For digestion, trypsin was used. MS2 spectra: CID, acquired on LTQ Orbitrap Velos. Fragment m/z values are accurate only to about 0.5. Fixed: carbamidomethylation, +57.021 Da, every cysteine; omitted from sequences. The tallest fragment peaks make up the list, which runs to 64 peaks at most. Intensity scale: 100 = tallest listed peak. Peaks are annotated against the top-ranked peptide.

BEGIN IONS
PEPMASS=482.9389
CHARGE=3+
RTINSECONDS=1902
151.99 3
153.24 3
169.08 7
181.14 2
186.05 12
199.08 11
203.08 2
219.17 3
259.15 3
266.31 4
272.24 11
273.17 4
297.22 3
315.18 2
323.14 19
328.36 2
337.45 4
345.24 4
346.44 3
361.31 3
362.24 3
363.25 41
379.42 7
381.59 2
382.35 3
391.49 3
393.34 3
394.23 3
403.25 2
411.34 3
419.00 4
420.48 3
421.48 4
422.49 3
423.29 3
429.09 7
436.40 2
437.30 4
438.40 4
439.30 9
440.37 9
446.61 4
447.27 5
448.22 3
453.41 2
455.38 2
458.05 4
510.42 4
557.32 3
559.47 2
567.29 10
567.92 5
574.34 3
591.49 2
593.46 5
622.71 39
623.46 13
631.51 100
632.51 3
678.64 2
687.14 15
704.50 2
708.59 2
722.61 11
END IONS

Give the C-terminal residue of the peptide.
K, lysine.

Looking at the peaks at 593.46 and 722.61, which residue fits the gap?
The difference is 129.15, which corresponds to glutamate (E), residue mass 129.04.

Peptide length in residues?
The peptide is 12 residues long.

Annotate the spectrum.
m/z 153.24: y(1)
m/z 186.05: b(2)
m/z 266.31: y(2)
m/z 363.25: b(6)^2+
m/z 379.42: y(3)
m/z 510.42: y(8)^2+
m/z 567.29: y(9)^2+
m/z 574.34: b(5)-NH3
m/z 593.46: y(5)
m/z 622.71: y(10)-H2O^2+
m/z 631.51: y(10)^2+
m/z 722.61: y(6)

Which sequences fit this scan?
GQQNYK(+6)EDVLIK(+6)
Certainty: 99%
Competing matches: none found

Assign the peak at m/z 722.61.
The ion at m/z 722.61 is y(6), corresponding to the last 6 residues (EDVLIK), charge 1+.

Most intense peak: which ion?
m/z 631.51 is y(10)^2+: the last 10 residues (QNYKEDVLIK), charge 2+.